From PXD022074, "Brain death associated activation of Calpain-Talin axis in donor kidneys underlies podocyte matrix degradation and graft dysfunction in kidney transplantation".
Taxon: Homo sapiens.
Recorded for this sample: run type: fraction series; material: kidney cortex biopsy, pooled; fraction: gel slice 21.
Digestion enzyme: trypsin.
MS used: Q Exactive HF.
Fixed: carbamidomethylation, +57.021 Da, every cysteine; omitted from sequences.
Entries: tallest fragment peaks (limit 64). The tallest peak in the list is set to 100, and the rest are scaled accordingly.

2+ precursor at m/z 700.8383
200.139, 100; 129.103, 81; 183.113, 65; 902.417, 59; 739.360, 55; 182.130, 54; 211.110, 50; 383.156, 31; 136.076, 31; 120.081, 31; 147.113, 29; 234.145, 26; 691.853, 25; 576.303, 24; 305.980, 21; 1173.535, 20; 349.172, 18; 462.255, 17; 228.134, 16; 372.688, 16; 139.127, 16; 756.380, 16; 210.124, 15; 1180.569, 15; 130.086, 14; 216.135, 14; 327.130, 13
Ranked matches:
1) QVDGVYYNLDSK (firm)
Mods: none; Elemental formula: C62H93N15O22; Bonds covered: 8 of 11; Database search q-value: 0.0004; Species: Homo sapiens; Order not fixed by the main ion series: Q1-V2, D3-V5
What each peak is:
y1 +K 147.113
y2 +S 234.145
y3 +D 349.172
y4 +L 462.255
y5 +N 576.303
y6 +Y 739.360
y7 +Y 902.417
y10 +DGV 1173.535
b2 +QV 228.134
y1-18 129.103
y1-17 130.086
y2-18 216.135
b2-18 210.124
b2-17 211.110
b4-17 383.156
a2 200.139
imm. Y 136.076